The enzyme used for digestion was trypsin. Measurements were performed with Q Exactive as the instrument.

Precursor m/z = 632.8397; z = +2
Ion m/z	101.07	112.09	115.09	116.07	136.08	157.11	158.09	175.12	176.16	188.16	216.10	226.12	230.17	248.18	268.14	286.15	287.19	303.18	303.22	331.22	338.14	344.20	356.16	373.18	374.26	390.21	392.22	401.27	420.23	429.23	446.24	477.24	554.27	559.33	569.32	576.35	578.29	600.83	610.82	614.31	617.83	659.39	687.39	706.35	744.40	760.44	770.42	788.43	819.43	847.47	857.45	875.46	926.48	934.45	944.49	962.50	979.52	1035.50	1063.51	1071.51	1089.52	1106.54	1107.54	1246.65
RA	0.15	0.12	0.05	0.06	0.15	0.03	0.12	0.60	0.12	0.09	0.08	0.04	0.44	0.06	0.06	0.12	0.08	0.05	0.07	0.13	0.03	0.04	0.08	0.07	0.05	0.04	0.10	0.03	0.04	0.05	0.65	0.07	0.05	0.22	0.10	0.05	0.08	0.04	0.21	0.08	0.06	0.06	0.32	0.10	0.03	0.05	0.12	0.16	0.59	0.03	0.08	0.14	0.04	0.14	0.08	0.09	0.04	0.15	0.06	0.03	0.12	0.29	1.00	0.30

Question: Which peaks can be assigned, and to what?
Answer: 446.24 = b2; 175.12 = y1; 819.43 = y7; 230.17 = intact tag; 687.39 = b4; 559.33 = b3; 788.43 = b5; 101.07 = Q immonium; 875.46 = b6; 934.45 = y8; 331.22 = b1; 770.42 = b5-H2O; 158.09 = y1-NH3; 286.15 = y2-NH3; 112.09 = R-NH3 immonium; 706.35 = y6; 962.50 = b7; 857.45 = b6-H2O; 578.29 = y5; 944.49 = b7-H2O; 216.10 = internal-SQ; 373.18 = y3-NH3; 477.24 = y4; 303.22 = a1; 659.39 = a4; 303.18 = y2; 760.44 = a5; 390.21 = y3; 847.47 = a6; 157.11 = y1-H2O

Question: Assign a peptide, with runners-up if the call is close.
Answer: (+229.16)-TDLQTSSQR (firm)